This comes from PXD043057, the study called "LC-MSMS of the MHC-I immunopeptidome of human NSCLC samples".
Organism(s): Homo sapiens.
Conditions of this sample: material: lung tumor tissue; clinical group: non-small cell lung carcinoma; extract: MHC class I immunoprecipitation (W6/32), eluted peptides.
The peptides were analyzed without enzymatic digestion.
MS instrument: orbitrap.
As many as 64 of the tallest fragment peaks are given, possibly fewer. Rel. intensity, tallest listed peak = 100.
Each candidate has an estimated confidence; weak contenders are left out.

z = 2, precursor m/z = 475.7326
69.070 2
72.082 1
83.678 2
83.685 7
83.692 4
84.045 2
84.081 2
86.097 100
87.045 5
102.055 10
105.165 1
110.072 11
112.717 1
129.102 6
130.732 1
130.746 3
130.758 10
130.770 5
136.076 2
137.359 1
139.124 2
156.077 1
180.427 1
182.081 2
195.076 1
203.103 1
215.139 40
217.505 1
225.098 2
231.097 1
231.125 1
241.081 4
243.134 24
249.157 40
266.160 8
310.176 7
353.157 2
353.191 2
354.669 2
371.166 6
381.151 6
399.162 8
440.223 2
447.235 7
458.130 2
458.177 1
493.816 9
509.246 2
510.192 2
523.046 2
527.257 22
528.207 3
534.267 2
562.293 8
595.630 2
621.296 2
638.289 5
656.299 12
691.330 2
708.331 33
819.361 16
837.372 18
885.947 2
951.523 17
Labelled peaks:
  84.045 immonium E-H2O
  84.081 immonium K-NH3
  86.097 immonium L/I
  102.055 immonium E
  110.072 immonium H
  136.076 immonium Y
  182.081 y1
  215.139 a2
  225.098 internal SH
  243.134 b2
  266.160 internal HK
  310.176 y2
  353.191 internal SHK
  354.669 y6²⁺
  399.162 internal SSSH
  440.223 internal SSHK
  447.235 y3
  534.267 y4
  621.296 y5
  708.331 y6
  819.361 y7-H2O
  837.372 y7
Rank 1: IESSSHKY
Estimated confidence: confident
Modified residues: none
Explained intensity: 59%
Bond coverage: 7 of 7
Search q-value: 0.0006
Source protein: Delta(24)-sterol reductase (DHCR24, Q15392)
Location: 173-180
Species: Homo sapiens
Precursor neutral mass: 949.451 Da
Stretches of unproven order: none